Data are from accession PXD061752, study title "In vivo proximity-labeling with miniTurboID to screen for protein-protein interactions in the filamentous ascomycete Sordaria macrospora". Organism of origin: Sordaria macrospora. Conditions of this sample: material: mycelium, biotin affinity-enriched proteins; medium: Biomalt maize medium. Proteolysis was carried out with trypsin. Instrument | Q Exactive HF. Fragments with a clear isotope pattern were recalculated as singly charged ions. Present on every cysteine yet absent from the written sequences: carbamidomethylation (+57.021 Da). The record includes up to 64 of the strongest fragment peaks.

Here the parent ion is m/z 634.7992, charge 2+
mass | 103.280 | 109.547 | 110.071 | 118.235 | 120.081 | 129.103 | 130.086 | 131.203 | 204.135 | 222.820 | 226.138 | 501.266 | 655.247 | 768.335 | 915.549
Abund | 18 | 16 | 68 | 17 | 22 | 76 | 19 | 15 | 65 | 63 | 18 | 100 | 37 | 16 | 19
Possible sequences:
  [Gln->pyro-Glu]-QDGSFHIPAEGK 90%
Calculated mass: 1267.5833 Da
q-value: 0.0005
From protein: 60S ribosomal protein L7 (SMACR_02108, A0A8S8ZG88)
Organism: Sordaria macrospora
Stretches of unproven order: Q1-H6, P8-E10, G11-K12
Assigned peaks: y2 at 204.135, y5 at 501.266, b6 at 655.247, b7 at 768.335, y1-H2O at 129.103, y1-NH3 at 130.086, imm H at 110.071, imm F at 120.081